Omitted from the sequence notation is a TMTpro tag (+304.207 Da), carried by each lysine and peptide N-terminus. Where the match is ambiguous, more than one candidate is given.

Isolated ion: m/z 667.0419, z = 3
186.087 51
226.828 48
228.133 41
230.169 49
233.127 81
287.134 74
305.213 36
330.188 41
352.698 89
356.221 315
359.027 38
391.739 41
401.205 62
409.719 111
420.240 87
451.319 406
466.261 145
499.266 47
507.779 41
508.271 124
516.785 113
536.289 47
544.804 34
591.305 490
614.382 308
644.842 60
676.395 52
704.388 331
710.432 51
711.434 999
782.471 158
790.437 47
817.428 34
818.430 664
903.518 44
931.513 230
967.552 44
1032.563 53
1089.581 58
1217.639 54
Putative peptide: DGNLNLTGQAPYK (confidence 0.99)
Chemical formula: C76[13C]14H145N19[15N]4O27
Mass error: +0.4 ppm
Matched intensity: 79%
Peak assignments:
186.09: int(GQ)
228.13: int(NL)
287.13: int(TGQ)
305.21: tag ion
356.22: y3^2
391.74: y4^2
420.24: b1
451.32: y1
591.31: b3
614.38: y2
676.40: a4
704.39: b4
711.43: y3
782.47: y4
790.44: y12^2
818.43: b5
903.52: a6
931.51: b6
967.55: y6
1032.56: b7
1089.58: b8
1217.64: b9

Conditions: Peptides were produced with trypsin as the protease. Note that the instrument was Orbitrap Fusion Lumos.